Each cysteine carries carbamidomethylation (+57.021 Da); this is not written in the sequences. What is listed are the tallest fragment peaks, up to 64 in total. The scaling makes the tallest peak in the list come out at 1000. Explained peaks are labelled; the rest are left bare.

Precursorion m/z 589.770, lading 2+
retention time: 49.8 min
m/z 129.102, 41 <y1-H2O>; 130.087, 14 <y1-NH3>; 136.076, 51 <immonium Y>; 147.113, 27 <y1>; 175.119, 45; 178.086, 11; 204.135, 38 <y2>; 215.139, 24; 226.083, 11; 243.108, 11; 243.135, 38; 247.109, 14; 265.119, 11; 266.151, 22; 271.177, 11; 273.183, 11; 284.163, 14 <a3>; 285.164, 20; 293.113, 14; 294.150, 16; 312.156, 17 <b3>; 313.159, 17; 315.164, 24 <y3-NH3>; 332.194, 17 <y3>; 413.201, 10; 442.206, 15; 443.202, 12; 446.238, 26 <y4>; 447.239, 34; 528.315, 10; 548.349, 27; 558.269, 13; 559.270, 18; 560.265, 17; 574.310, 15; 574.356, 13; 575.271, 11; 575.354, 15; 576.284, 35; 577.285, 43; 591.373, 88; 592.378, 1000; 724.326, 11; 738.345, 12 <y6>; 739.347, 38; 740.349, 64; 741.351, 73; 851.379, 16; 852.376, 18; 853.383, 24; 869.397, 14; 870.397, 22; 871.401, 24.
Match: (-17.03)-QSLEYENQGK
Reliability: 0.90
Elemental formula: C50H75N13O20 | Precursor neutral mass: 1177.525 Da

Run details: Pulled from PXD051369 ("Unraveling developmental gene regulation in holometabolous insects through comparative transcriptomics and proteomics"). The sample under study is from Bombyx mori. Conditions of this sample: material: whole animal; time: egg, freshly laid (white); stage: egg. Enzymatic digestion was performed using trypsin. The instrument was Orbitrap Exploris 480, and the fragmentation method was HCD.